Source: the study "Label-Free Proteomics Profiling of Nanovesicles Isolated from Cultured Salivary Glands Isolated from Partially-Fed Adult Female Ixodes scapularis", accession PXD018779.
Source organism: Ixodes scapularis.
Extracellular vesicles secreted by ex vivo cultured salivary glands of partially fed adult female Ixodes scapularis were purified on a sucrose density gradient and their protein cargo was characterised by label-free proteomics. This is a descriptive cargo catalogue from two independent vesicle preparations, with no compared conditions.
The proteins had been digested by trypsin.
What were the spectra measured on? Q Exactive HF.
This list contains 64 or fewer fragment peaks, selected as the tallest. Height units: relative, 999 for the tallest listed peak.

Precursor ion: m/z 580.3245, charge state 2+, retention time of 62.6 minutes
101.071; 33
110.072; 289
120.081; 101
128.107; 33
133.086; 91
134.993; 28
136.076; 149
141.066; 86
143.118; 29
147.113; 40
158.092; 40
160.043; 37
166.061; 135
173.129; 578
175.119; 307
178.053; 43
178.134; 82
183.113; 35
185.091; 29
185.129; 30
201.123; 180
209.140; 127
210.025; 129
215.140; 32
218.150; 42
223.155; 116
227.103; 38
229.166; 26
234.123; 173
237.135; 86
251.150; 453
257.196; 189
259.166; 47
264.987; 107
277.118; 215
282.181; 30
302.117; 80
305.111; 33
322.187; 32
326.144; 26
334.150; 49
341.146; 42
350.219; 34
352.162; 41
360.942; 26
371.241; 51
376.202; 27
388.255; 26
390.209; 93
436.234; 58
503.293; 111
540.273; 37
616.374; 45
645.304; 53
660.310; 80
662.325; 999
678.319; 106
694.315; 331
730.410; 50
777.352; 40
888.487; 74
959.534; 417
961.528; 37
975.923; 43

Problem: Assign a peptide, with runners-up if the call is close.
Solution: TVAGTNILTNR (firm, 99%)

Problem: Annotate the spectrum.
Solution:
a2+ 173.129
y9+ 959.534
y1+ 175.119
b2+ 201.123
y4+ 503.293
y3+ 390.209
y8+ 888.487
y8-NH3++ 436.234
y6+ 730.410
y5+ 616.374
y1-NH3+ 158.092
b2-H2O+ 183.113

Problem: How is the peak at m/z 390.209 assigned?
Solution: At m/z 390.209 the ion is y3+, which denotes the last 3 residues (TNR), charge 1+.

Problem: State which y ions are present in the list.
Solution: y1, y3, y4, y5, y6, y8 and y9.

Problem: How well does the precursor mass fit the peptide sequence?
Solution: Taking 580.3251 as the calculated m/z, the error equals -1.1 ppm.

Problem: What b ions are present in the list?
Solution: b2.